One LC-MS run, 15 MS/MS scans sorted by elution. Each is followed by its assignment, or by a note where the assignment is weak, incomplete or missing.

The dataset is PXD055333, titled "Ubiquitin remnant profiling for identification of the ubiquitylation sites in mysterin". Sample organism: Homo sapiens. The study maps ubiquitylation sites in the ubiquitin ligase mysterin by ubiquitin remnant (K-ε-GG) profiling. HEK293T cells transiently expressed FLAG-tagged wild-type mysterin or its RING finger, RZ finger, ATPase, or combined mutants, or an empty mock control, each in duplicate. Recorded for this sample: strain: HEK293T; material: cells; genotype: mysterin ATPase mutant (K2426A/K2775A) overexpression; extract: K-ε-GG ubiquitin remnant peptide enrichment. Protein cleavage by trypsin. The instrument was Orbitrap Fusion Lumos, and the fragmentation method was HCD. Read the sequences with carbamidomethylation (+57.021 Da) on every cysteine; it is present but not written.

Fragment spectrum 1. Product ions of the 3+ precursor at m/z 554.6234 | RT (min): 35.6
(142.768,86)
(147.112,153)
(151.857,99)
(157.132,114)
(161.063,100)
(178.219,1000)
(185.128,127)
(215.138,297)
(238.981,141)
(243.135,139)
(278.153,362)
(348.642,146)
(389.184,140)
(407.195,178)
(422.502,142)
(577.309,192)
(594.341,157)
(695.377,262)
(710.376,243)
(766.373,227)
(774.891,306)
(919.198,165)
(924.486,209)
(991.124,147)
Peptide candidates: {"IEK[GG]EQSKQAVEMK": "50%", "IEKEQSK[GG]QAVEMK": "50%"}
Species: Homo sapiens
Ions assigned (best match):
m/z 147.112: y1
m/z 215.138: a2
m/z 243.135: b2
m/z 278.153: y2
m/z 389.184: y3-H2O
m/z 407.195: y3
m/z 577.309: y5
m/z 710.376: y11²⁺
m/z 766.373: y12-NH3²⁺
m/z 774.891: y12²⁺

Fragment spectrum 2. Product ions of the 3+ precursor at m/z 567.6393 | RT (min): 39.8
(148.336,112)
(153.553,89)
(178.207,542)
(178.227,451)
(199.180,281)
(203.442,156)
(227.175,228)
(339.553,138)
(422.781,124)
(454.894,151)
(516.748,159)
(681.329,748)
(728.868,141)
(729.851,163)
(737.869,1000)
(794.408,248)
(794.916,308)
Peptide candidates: {"LLLSK[GG]GHSCYRPR": "90%"}
Modified residues: a diglycine remnant of ubiquitin on K5; Calculated mass: 1699.8940 Da; Mass error: +1.2 ppm; Explained intensity: 62%; Species: Homo sapiens; Order taken from the database: S4-K5, G6-R13
Ions assigned:
m/z 199.180: a2
m/z 227.175: b2
m/z 516.748: y8²⁺
m/z 681.329: y10²⁺
m/z 728.868: y11-H2O²⁺
m/z 737.869: y11²⁺
m/z 794.408: y12²⁺
m/z 794.916: y12²⁺ isotope

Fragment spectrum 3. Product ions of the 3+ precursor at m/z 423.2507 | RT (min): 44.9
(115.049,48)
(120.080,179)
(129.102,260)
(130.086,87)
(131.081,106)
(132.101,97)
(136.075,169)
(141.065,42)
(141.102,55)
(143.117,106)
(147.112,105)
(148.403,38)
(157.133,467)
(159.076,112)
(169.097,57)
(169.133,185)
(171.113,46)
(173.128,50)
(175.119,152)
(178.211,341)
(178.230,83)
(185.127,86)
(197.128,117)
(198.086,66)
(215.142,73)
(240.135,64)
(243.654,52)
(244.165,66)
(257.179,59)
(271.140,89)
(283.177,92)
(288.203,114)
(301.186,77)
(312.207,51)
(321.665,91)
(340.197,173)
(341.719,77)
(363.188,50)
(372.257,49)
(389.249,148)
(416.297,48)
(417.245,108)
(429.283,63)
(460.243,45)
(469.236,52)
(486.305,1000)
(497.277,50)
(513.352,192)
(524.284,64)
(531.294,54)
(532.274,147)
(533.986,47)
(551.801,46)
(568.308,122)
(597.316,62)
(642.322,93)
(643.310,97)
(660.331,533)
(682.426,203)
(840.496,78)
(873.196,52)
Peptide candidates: {"GTGIVSAPVPK[GG]K": "99%"}
Modified residues: a diglycine remnant of ubiquitin on K11; Calculated mass: 1266.7296 Da; Mass error: +0.5 ppm; Explained intensity: 35%; Species: Homo sapiens; Order taken from the database: G1-T2, G3-V5, S6-A7, P8-V9
Ions assigned:
m/z 129.102: y1-H2O
m/z 130.086: y1-NH3
m/z 131.081: a2
m/z 141.065: b2-H2O
m/z 147.112: y1
m/z 159.076: b2
m/z 198.086: b3-H2O
m/z 243.654: y3²⁺
m/z 341.719: y5²⁺
m/z 389.249: y2
m/z 417.245: prec-H2O³⁺
m/z 486.305: y3
m/z 497.277: b6-H2O
m/z 568.308: b7-H2O
m/z 682.426: y5
m/z 840.496: y7

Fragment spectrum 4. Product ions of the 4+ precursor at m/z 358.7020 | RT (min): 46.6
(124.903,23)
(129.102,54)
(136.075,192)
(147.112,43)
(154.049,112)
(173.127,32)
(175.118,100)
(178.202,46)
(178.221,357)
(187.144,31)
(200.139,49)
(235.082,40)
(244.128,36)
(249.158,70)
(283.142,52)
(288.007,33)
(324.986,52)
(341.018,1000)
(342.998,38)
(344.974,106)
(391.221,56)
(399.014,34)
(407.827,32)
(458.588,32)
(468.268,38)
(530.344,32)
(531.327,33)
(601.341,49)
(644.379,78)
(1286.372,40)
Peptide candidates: {"IFYINHNIK[GG]R": "90%"}
Modified residues: a diglycine remnant of ubiquitin on K9; Calculated mass: 1430.7783 Da; Mass error: +0.4 ppm; Explained intensity: 16%; Species: Homo sapiens; Order taken from the database: I1-N5, I8-K9
Ions assigned:
m/z 136.075: imm Y
m/z 175.118: y1
m/z 391.221: y5²⁺
m/z 530.344: y3
m/z 644.379: y4

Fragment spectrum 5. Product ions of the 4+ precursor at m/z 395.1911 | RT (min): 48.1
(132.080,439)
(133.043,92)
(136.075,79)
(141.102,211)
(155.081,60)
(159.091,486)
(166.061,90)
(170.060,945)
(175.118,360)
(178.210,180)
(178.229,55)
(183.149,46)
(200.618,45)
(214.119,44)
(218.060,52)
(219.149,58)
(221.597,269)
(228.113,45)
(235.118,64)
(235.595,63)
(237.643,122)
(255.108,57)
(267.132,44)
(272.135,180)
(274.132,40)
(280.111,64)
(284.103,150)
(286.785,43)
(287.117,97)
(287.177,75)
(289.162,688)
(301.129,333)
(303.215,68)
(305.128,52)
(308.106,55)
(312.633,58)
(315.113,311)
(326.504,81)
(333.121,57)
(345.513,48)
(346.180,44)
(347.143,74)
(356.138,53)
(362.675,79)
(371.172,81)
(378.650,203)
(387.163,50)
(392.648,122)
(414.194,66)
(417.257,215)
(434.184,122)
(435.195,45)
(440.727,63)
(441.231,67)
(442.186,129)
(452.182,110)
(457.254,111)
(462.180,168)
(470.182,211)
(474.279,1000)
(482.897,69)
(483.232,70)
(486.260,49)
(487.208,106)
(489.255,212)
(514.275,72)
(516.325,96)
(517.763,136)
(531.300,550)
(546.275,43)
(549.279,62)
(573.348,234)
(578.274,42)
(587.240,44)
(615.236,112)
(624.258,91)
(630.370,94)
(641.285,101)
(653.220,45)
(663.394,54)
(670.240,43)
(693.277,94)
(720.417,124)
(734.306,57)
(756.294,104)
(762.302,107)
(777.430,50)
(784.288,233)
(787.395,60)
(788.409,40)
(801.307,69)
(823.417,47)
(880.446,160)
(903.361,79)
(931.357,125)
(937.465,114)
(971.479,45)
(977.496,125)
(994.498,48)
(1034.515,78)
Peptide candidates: {"WYHPGCFVK[GG]NR": "99%"}
Modified residues: a diglycine remnant of ubiquitin on K9; Calculated mass: 1576.7358 Da; Mass error: -0.3 ppm; Explained intensity: 27%; Species: Homo sapiens; Order taken from the database: W1-H3
Ions assigned:
m/z 133.043: imm C(cam)
m/z 136.075: imm Y
m/z 159.091: imm W
m/z 175.118: y1
m/z 272.135: y2-NH3
m/z 289.162: y2
m/z 315.113: internal PGC
m/z 462.180: internal PGCF
m/z 487.208: b3
m/z 514.275: y3-NH3
m/z 531.300: y3
m/z 546.275: y8²⁺
m/z 630.370: y4
m/z 641.285: b5
m/z 777.430: y5
m/z 801.307: b6
m/z 937.465: y6
m/z 994.498: y7

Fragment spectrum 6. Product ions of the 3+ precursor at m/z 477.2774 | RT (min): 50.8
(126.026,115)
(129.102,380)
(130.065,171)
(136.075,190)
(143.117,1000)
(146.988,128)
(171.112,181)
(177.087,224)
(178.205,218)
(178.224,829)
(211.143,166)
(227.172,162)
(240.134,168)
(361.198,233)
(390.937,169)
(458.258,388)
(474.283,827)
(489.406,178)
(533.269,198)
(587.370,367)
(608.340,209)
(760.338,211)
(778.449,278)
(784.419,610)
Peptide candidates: {"KLEK[GG]ETIIWR": "85%", "none of these": "15%"}
Modified residues: a diglycine remnant of ubiquitin on K4; Calculated mass: 1428.8089 Da; Mass error: +1.0 ppm; Explained intensity: 19%; Species: Homo sapiens; Order taken from the database: K1-T6, W9-R10
Ions assigned:
m/z 361.198: y2
m/z 474.283: y3
m/z 587.370: y4

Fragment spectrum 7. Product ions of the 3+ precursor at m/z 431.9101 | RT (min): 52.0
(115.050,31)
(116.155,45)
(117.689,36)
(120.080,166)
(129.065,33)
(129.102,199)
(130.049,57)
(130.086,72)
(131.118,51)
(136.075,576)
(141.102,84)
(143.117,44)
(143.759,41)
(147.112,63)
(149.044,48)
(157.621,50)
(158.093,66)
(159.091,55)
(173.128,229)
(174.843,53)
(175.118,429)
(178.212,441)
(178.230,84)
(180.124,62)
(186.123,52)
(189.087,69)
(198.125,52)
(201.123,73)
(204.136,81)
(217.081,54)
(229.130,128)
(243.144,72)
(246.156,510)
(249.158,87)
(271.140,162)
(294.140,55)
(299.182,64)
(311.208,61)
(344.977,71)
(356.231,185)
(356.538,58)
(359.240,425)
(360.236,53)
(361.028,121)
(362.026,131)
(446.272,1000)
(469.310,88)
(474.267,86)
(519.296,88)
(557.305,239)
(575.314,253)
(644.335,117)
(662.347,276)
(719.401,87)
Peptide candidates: {"IK[GG]LYSESLAR": "99%"}
Modified residues: a diglycine remnant of ubiquitin on K2; Calculated mass: 1292.7088 Da; Mass error: -0.3 ppm; Explained intensity: 63%; Order taken from the database: I1-K2
Ions assigned:
m/z 136.075: imm Y
m/z 158.093: y1-NH3
m/z 173.128: internal SL-CO
m/z 175.118: y1
m/z 180.124: y3²⁺
m/z 189.087: internal SE-CO
m/z 201.123: internal SL
m/z 217.081: internal SE
m/z 229.130: y2-NH3
m/z 246.156: y2
m/z 356.231: b2
m/z 359.240: y3
m/z 446.272: y4
m/z 469.310: b3
m/z 519.296: internal K[GG]LY
m/z 557.305: y5-H2O
m/z 575.314: y5
m/z 644.335: y6-H2O
m/z 662.347: y6
m/z 719.401: b5

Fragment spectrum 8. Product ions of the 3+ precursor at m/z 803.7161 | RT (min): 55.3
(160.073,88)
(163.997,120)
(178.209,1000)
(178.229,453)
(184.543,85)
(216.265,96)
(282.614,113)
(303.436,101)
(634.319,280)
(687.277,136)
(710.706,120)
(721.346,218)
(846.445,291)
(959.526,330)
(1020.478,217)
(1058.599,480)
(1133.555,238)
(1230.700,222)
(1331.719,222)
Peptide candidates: {"M[Oxidation]QNDSILK[GG]SELGNQSPSTSSR": "60%", "none of these": "40%"}
Ions assigned:
m/z 634.319: y6
m/z 687.277: b6-H2O
m/z 721.346: y7
m/z 1020.478: y10
m/z 1133.555: y11

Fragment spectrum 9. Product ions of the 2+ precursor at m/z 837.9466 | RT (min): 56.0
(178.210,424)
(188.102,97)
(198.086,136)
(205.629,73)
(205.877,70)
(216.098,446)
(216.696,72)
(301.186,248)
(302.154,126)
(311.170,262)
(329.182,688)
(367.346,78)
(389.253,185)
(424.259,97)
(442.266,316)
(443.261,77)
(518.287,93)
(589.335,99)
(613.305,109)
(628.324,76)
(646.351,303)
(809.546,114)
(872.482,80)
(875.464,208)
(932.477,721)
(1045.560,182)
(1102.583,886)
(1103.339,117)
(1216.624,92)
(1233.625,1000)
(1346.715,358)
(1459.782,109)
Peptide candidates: {"NTLIMGLGTQGAEK[GG]K": "98%"}
Modified residues: a diglycine remnant of ubiquitin on K14; Calculated mass: 1673.8771 Da; Mass error: +1.0 ppm; Explained intensity: 84%; Species: Homo sapiens; Order taken from the database: N1-T2, T9-Q10, K14-K15
Ions assigned:
m/z 188.102: a2
m/z 198.086: b2-H2O
m/z 216.098: b2
m/z 301.186: a3
m/z 302.154: internal IMG
m/z 311.170: b3-H2O
m/z 329.182: b3
m/z 389.253: y2
m/z 424.259: b4-H2O
m/z 442.266: b4
m/z 518.287: y3
m/z 589.335: y4
m/z 613.305: b6-NH3
m/z 646.351: y5
m/z 875.464: y7
m/z 932.477: y8
m/z 1045.560: y9
m/z 1102.583: y10
m/z 1233.625: y11
m/z 1346.715: y12
m/z 1459.782: y13

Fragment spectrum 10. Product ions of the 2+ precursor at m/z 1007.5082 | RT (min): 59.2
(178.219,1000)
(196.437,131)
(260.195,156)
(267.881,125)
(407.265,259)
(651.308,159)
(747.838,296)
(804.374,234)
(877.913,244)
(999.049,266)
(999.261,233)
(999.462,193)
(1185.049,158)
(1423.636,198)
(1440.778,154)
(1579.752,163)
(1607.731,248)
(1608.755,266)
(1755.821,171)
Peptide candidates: {"MEAK[GG]NSYVRDDAIFIK": "90%"}
Modified residues: a diglycine remnant of ubiquitin on K4; Calculated mass: 2012.9990 Da; Mass error: +1.4 ppm; Explained intensity: 39%; Species: Homo sapiens; Order taken from the database: M1-D11, I15-K16
Ions assigned:
m/z 260.195: y2
m/z 407.265: y3
m/z 747.838: b12²⁺
m/z 804.374: b13²⁺
m/z 877.913: b14²⁺
m/z 1423.636: b11
m/z 1579.752: a13
m/z 1607.731: b13

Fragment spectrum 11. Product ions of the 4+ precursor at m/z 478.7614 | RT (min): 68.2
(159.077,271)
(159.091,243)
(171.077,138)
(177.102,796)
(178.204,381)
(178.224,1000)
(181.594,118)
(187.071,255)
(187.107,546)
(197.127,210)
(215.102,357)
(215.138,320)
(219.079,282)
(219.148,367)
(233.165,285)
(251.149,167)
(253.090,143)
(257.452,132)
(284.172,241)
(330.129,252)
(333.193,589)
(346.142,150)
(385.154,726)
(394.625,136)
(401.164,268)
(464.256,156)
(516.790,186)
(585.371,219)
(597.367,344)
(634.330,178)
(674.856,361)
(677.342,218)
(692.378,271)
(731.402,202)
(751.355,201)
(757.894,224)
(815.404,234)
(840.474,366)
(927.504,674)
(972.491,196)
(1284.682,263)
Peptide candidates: {"GFVFITFKEEEPVK[GG]K": "65%", "GFVFITFKEEEPVKK[GG]": "25%"}
Species: Homo sapiens
Ions assigned (best match):
m/z 177.102: a2
m/z 585.371: y4
m/z 674.856: y10²⁺
m/z 731.402: y11²⁺
m/z 972.491: y7

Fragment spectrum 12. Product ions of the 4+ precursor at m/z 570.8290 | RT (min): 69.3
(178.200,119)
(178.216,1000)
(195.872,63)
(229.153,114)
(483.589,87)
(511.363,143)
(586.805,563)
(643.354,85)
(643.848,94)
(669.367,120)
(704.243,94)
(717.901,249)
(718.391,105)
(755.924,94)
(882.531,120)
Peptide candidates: {"KGIVLLEELLPK[GG]GSKEEQR": "35%", "KGIVLLEELLPKGSK[GG]EEQR": "25%", "none of these": "40%"}
Ions assigned (best match):
m/z 511.363: b5
m/z 586.805: y9²⁺
m/z 643.354: y10²⁺
m/z 882.531: b8

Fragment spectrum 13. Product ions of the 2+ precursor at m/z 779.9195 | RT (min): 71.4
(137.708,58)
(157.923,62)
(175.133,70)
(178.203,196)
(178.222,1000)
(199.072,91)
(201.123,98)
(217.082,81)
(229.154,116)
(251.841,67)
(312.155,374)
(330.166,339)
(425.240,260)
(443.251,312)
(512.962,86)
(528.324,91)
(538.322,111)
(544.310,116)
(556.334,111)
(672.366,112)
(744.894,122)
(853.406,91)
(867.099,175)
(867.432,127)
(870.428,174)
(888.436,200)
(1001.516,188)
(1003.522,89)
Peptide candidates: {"ESLLLSEQK[GG]TSLP": "90%"}
Modified residues: a diglycine remnant of ubiquitin on K9; Calculated mass: 1557.8250 Da; Mass error: -0.4 ppm; Explained intensity: 39%; Species: Homo sapiens; Order taken from the database: E1-S2, S6-S11, L12-P13
Ions assigned:
m/z 199.072: b2-H2O
m/z 217.082: b2
m/z 229.154: y2
m/z 312.155: b3-H2O
m/z 330.166: b3
m/z 425.240: b4-H2O
m/z 443.251: b4
m/z 538.322: b5-H2O
m/z 544.310: internal K[GG]TSL
m/z 556.334: b5

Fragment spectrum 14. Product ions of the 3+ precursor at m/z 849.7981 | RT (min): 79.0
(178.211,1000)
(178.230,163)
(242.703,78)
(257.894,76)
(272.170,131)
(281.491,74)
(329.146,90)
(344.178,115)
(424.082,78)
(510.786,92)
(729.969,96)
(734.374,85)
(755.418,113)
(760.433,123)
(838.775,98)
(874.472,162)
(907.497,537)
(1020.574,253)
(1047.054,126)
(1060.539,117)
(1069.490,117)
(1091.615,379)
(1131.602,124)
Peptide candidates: {"LTELTK[GG]SINDNIAIFTEVQKR": "90%"}
Modified residues: a diglycine remnant of ubiquitin on K6; Calculated mass: 2546.3704 Da; Mass error: +0.8 ppm; Explained intensity: 39%; Species: Homo sapiens; Order taken from the database: L1-E3, L4-K6, S7-I12, T16-R21
Ions assigned:
m/z 344.178: b3
m/z 510.786: y8²⁺
m/z 760.433: y6
m/z 874.472: y15²⁺
m/z 907.497: y7
m/z 1020.574: y8
m/z 1091.615: y9

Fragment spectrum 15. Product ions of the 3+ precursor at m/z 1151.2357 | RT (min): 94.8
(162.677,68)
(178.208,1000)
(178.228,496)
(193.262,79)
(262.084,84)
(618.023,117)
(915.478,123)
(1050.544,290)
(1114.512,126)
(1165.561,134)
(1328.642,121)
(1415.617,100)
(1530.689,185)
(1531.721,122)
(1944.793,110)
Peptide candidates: {"SVGK[GG]SSLTIQFVEGQFVDSYDPTIENTFTK": "60%", "none of these": "40%"}
Ions assigned:
m/z 1050.544: y9
m/z 1165.561: y10
m/z 1328.642: y11
m/z 1530.689: y13